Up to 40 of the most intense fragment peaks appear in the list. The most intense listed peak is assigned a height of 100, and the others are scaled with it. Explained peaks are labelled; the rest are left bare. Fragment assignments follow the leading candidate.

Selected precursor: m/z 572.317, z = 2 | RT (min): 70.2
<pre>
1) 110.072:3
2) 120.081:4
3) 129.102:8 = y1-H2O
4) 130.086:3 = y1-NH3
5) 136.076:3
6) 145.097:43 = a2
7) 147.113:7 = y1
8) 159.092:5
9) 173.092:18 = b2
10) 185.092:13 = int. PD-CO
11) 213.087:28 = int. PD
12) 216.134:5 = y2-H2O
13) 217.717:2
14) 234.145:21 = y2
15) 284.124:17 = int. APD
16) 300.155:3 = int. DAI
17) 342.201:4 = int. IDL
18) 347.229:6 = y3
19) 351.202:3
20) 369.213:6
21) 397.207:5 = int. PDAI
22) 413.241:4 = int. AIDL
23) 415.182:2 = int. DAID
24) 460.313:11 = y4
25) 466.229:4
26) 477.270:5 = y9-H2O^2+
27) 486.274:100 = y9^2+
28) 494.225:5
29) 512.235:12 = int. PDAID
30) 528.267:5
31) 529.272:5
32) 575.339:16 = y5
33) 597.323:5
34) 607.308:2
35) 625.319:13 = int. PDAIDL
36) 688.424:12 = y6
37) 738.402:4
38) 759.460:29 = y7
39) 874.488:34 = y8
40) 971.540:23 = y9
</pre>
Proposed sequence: TAPDAIDLISK (prob. 0.99)
Calculated monoisotopic mass: 1142.6183 Da
Intensity explained: 89%
Source protein: Pkinase-domain-containing protein (A0A0F7SEJ6)
Protein positions: 305-315
Organism: Phaffia rhodozyma
Stretches of unproven order: T1-A2

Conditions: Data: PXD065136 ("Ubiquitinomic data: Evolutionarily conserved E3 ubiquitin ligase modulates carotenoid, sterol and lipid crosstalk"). The sample was sourced from Phaffia rhodozyma. Sample details: strain: CBS 6938; genotype: wild type; material: cells; time: 12 h culture; extract: K-ε-GG ubiquitin remnant peptide enrichment. Digestion of the proteins employed trypsin. Fragmentation by HCD; spectra measured on Q Exactive HF-X.